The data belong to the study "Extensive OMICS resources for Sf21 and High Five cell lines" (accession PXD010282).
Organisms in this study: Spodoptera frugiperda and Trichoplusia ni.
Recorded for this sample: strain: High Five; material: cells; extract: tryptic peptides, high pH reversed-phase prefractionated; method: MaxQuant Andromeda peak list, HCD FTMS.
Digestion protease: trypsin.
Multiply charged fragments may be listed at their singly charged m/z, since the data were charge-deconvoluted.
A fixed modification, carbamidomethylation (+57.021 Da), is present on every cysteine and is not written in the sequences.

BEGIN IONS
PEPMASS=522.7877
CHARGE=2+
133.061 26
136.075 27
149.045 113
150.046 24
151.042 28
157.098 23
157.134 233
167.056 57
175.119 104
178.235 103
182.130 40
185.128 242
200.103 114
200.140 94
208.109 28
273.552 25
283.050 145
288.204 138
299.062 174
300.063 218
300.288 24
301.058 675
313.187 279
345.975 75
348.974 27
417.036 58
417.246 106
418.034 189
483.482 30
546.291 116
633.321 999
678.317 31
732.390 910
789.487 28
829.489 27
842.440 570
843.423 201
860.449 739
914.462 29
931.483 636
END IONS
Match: IAQVSEEIR (almost certain, 99%)
Modifications: none | Intensity explained: 70% | Cleavages seen: 8 of 8 | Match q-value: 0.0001 | From protein: Small ribosomal subunit protein mS26 (LOC113502144, A0A7E5WF71) | Protein positions: 145-153 | Taxon: Trichoplusia ni | Order not shown by the fragments: none
Fragment matches: a2 at 157.13, y1 at 175.12, b2 at 185.13, internal-AQ at 200.10, y2 at 288.20, b3 at 313.19, y3 at 417.25, y4 at 546.29, y5 at 633.32, y6 at 732.39, y7-H2O at 842.44, y7-NH3 at 843.42, y7 at 860.45, y8-NH3 at 914.46, y8 at 931.48